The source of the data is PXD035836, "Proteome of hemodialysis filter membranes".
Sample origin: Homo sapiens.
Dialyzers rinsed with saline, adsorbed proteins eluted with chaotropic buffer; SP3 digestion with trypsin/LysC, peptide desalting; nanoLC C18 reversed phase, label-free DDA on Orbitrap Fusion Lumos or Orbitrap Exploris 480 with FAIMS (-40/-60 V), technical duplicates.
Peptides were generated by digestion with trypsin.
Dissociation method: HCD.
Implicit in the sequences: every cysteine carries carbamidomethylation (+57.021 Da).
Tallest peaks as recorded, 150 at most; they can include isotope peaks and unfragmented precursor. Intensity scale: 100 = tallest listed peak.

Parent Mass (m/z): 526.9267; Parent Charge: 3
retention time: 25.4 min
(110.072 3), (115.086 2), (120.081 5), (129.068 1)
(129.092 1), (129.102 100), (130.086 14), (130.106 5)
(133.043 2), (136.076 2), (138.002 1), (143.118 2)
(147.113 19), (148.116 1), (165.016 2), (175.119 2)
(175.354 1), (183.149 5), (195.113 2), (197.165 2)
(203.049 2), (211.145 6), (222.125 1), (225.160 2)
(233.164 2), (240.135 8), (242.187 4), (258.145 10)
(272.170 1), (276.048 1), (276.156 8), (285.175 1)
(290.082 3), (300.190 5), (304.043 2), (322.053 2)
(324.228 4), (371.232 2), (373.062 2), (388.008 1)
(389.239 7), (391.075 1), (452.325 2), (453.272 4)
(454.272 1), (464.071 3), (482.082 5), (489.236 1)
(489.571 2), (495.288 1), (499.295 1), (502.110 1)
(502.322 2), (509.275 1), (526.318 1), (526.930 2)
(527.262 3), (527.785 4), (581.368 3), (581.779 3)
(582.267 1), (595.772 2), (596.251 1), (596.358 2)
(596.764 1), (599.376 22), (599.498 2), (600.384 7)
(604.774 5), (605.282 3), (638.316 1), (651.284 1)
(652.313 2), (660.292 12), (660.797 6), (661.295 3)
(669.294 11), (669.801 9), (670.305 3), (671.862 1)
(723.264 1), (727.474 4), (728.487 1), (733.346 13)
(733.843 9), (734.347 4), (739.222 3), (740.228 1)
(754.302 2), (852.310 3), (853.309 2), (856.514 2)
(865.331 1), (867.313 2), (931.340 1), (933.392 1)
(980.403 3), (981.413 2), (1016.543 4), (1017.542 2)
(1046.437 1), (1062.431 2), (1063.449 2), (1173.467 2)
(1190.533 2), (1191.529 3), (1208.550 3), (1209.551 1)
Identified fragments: 147.113 [y1] | 276.156 [y2] | 389.239 [y3] | 1208.550 [y9] | 604.774 [y9 2+] | 258.145 [b2] | 371.232 [b3] | 1190.533 [b9] | 595.772 [b9 2+] | 652.313 [b10 2+] | 129.102 [y1-H2O] | 130.086 [y1-NH3] | 1191.529 [y9-NH3] | 240.135 [b2-H2O] | 526.930 [parent 3+] | 133.043 [imm(C(cam))] | 130.106 [y1-H2O isotope] | 148.116 [y1 isotope] | 527.262 [parent 3+ isotope] | 1209.551 [y9 isotope]
Best hit: KELWIAECCIEK
How sure: 55%
Could also be: something else (prob. 45%)
Precursor neutral mass: 1577.758 Da